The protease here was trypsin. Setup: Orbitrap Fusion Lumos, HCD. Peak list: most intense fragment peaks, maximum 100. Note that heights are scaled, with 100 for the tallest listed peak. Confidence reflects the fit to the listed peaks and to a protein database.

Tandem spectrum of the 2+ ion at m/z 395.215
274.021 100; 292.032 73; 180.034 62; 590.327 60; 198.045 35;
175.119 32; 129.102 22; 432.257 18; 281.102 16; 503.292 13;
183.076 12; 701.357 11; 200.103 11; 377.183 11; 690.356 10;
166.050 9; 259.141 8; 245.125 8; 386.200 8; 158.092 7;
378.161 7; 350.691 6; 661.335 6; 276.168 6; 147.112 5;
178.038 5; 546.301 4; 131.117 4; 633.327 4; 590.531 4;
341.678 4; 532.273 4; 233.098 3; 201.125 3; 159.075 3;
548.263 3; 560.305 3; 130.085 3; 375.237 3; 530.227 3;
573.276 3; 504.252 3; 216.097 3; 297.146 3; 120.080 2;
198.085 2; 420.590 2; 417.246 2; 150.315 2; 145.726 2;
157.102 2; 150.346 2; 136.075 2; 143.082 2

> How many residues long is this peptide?
Number of residues: 8.

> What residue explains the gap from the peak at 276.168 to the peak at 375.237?
Gap of 99.069 observed, consistent with residue mass 99.068 for valine (V).

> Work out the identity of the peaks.
175.12 -> y1, 276.17 -> y2, 375.24 -> y3, 432.26 -> y4, 503.29 -> y5, 590.33 -> y6, 200.10 -> b2, 158.09 -> y1-NH3, 701.36 -> y7-NH3, 350.69 -> y7-H2O++, 183.08 -> b2-NH3, 259.14 -> a3, 216.10 -> SAG internal

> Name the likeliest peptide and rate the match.
AQSAGVTR - near certain, 99%